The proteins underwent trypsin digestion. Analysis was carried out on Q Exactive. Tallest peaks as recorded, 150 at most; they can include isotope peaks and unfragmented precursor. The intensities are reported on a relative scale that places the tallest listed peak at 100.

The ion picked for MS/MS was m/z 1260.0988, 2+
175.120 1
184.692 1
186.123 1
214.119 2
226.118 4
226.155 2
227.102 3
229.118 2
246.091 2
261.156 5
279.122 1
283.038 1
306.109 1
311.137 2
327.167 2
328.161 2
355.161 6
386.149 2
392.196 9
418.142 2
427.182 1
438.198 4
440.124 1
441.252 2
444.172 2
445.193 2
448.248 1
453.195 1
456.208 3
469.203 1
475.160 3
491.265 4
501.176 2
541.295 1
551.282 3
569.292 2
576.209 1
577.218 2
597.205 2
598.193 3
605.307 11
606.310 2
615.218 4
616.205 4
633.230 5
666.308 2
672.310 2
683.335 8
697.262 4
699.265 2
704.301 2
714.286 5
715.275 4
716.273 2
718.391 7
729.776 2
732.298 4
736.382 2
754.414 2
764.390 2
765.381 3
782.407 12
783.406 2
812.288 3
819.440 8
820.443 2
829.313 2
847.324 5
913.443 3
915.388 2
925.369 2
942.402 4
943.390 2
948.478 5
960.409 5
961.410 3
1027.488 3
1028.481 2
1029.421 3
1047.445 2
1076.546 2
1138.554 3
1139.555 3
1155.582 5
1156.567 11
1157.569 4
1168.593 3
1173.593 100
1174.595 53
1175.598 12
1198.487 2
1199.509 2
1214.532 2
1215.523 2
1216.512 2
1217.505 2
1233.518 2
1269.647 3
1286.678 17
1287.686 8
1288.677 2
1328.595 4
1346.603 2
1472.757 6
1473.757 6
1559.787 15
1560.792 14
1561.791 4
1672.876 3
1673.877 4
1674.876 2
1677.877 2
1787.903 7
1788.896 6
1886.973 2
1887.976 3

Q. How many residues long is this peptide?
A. Peptide length = 23 residues.

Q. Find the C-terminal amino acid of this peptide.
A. K (lysine).

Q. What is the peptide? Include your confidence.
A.
* GTGGMNDVDISWIPQETLNVMNK: high

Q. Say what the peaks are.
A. 261.156 -> y2 | 392.196 -> y3 | 491.265 -> y4 | 605.307 -> y5 | 718.391 -> y6 | 819.440 -> y7 | 948.478 -> y8 | 1076.546 -> y9 | 1173.593 -> y10 | 1286.678 -> y11 | 1472.757 -> y12 | 1559.787 -> y13 | 1672.876 -> y14 | 1787.903 -> y15 | 1886.973 -> y16 | 633.230 -> b7 | 732.298 -> b8 | 847.324 -> b9 | 960.409 -> b10 | 1047.445 -> b11 | 1233.518 -> b12 | 1346.603 -> b13 | 1155.582 -> y10-H2O | 1156.567 -> y10-NH3 | 1269.647 -> y11-NH3 | 386.149 -> b5-H2O | 501.176 -> b6-NH3 | 615.218 -> b7-H2O | 616.205 -> b7-NH3 | 714.286 -> b8-H2O | 715.275 -> b8-NH3 | 829.313 -> b9-H2O | 942.402 -> b10-H2O | 943.390 -> b10-NH3 | 1029.421 -> b11-H2O | 1328.595 -> b13-H2O | 704.301 -> a8 | 186.123 -> NV-CO internal | 214.119 -> NV internal | 226.118 -> PQ internal | 229.118 -> DI internal | 246.091 -> MN internal | 355.161 -> PQE internal | 418.142 -> GMND internal | 444.172 -> NDVD internal | 456.208 -> PQET internal | 569.292 -> PQETL internal | 683.335 -> PQETLN internal | 606.310 -> y5 iso1 | 716.273 -> b8-NH3 iso1 | 820.443 -> y7 iso1 | 961.410 -> b10 iso1 | 1157.569 -> y10-NH3 iso1 | 1174.595 -> y10 iso1 | 1175.598 -> y10 iso2 | 1287.686 -> y11 iso1 | 1473.757 -> y12 iso1 | 1560.792 -> y13 iso1 | 1561.791 -> y13 iso2 | 1673.877 -> y14 iso1 | 1674.876 -> y14 iso2 | 1788.896 -> y15 iso1 | 1887.976 -> y16 iso1

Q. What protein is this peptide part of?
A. Translocon-associated protein subunit alpha (LOC115583375, A0A671U6G3), residues 246 to 268.

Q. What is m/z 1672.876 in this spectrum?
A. m/z: 1672.876 | Ion: y14 | Description: the last 14 residues (ISWIPQETLNVMNK), charge 1+